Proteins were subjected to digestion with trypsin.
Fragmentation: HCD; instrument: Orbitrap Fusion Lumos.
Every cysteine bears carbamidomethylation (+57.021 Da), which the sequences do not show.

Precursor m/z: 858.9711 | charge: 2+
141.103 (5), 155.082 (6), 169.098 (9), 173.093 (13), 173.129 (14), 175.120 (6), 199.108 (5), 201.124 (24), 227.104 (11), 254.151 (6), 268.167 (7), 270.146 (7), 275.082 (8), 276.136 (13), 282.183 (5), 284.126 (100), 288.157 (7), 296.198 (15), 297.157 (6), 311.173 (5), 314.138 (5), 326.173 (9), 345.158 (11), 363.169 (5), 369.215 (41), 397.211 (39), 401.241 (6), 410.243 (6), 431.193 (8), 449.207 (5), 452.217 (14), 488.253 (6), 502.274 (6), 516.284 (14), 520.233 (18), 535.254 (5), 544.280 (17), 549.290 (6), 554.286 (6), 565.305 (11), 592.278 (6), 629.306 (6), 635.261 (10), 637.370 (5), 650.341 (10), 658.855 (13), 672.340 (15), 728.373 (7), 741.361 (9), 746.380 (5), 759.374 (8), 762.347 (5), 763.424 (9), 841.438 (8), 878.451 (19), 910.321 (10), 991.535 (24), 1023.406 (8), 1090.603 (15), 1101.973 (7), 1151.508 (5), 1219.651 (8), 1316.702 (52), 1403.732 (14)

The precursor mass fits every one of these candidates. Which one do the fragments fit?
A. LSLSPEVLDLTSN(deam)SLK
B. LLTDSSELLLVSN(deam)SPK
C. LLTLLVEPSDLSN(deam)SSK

Which one? A, LSLSPEVLDLTSN(deam)SLK.

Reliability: probable, 90%
Fragment matches: {"y5": 549.290, "y6": 650.341, "y7": 763.424, "y8": 878.451, "y9": 991.535, "y10": 1090.603, "y11": 1219.651, "y12": 1316.702, "y12^2+": 658.855, "y13": 1403.732, "b2": 201.124, "b4": 401.241, "b3-H2O": 296.198, "a2": 173.129, "internal SLS-H2O": 270.146, "internal SLS": 288.157, "internal SPE": 314.138, "internal PEV": 326.173, "internal PEVLD": 554.286}